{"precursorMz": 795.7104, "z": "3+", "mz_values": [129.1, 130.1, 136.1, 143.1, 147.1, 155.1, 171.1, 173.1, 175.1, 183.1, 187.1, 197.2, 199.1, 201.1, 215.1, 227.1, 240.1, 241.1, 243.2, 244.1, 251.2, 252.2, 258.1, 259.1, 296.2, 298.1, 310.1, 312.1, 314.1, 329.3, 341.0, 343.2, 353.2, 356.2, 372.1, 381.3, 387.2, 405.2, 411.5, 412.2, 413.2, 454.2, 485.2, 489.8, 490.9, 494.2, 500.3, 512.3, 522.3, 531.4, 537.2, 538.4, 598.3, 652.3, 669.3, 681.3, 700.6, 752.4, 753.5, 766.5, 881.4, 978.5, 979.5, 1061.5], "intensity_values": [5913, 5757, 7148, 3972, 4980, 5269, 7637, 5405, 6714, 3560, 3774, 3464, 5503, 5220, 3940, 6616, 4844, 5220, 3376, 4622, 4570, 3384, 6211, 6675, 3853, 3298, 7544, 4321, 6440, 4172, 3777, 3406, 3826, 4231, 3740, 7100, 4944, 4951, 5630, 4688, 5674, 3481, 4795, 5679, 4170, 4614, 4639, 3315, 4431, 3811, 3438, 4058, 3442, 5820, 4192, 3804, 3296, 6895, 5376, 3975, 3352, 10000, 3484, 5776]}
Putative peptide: VASLQEELQDIT[Phospho]PEEEIAYK [0.80] / VAS[Phospho]LQEELQDITPEEEIAYK [0.15]
Protein's organism: Mus musculus
Ions assigned under the best match: 129.1 (y1-H2O), 136.1 (imm Y), 143.1 (a2), 147.1 (y1), 171.1 (b2), 258.1 (b3), 310.1 (y2), 381.3 (y3), 494.2 (y4), 752.4 (y6), 881.4 (y7), 978.5 (y8), 979.5 (y8 iso1), 1061.5 (y9-H3PO4)

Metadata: The sample was obtained from Mus musculus. The data come from Orbitrap Fusion Lumos. Fragments were measured at unit resolution, so match them within 0.5 m/z.